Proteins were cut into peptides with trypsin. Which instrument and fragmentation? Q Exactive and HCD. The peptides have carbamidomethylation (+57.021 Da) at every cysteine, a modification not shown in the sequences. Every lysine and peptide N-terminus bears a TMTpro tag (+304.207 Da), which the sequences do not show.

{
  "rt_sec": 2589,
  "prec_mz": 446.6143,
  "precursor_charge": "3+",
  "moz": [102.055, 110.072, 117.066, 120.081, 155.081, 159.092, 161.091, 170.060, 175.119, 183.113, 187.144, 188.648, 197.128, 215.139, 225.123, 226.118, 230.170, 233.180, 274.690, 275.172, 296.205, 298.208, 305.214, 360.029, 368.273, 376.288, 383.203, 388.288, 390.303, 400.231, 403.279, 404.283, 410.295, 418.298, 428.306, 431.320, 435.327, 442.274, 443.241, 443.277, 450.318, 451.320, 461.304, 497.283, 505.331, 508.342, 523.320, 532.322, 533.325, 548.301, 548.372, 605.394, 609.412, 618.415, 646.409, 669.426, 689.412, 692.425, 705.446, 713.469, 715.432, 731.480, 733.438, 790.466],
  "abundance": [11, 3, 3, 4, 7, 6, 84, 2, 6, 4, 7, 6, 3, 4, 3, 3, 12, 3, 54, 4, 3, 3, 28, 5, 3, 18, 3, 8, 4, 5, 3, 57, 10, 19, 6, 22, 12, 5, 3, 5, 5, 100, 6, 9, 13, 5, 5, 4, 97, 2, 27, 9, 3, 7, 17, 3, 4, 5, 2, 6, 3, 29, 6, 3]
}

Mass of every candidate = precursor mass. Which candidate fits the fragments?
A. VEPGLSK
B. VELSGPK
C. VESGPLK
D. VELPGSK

B. b and y ions that find a matching peak: 3 for A, 10 for B, 3 for C and 5 for D.

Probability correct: 0.99
Fragment matches: {"immonium E": 102.055, "internal GP": 155.081, "y2 2+": 274.690, "cleaved tag": 305.214, "a1": 376.288, "b1": 404.283, "y1": 451.320, "a2": 505.331, "b2": 533.325, "y2": 548.372, "y3": 605.394, "a3": 618.415, "b3": 646.409, "y4": 692.425, "a4": 705.446, "b4-H2O": 715.432, "b4": 733.438, "b5": 790.466}